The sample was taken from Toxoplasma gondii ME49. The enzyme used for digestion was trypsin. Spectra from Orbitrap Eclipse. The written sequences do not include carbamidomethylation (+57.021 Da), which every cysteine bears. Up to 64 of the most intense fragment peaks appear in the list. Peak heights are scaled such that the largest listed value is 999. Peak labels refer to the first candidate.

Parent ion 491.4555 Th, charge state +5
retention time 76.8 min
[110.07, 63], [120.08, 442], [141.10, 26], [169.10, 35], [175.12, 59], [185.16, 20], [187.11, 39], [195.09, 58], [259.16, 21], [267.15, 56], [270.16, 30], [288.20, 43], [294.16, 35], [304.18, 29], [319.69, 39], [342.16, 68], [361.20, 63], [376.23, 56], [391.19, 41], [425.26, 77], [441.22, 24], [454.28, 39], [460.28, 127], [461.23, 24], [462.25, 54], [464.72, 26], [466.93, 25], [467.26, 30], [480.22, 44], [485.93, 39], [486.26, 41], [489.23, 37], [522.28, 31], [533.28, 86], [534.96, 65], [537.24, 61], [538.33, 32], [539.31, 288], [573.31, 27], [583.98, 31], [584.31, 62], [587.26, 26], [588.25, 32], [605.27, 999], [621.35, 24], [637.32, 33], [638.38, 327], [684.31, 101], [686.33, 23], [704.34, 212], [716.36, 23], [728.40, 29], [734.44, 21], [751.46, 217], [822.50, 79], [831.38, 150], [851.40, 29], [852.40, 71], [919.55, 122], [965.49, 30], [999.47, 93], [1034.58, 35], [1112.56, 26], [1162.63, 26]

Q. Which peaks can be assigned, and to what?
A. y(1) 175.12, y(2) 288.20, y(3) 425.26, y(4) 539.31, y(4)²⁺ 270.16, y(5) 638.38, y(5)²⁺ 319.69, y(6) 751.46, y(6)²⁺ 376.23, y(7) 822.50, y(8) 919.55, y(8)²⁺ 460.28, y(9) 1034.58, y(10) 1162.63, y(12)³⁺ 466.93, y(13)²⁺ 728.40, y(13)³⁺ 485.93, y(14)³⁺ 534.96, y(15)³⁺ 583.98, b(2) 304.18, b(3) 361.20, b(5) 605.27, b(6) 704.34, b(7) 851.40, y(4)-NH3 522.28, y(5)-NH3 621.35, y(6)-NH3 734.44, y(10)-NH3²⁺ 573.31, b(5)-H2O 587.26, b(6)-H2O 686.33, internal PA-CO 141.10, internal PA 169.10, internal GH 195.09, internal GHV 294.16, internal FGH 342.16, internal FGHV 441.22, internal HVQD 480.22, internal FFGH 489.23, imm. H 110.07, imm. F 120.08, y(12)³⁺ M+1 467.26, y(13)³⁺ M+1 486.26, y(15)³⁺ M+1 584.31

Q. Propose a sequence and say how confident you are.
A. RFGEDVFFGHVQDPALVNHLR [confident, 99%]

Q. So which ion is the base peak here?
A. Peak at m/z 605.27, assigned b(5): the first 5 residues (RFGED), charge 1+.

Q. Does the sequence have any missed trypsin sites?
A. 1; cleavage was missed after R1.

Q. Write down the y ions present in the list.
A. y1, y2, y3, y4, y5, y6, y7, y8, y9, y10, y12, y13, y14 and y15.

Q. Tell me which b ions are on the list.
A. b2, b3, b5, b6 and b7.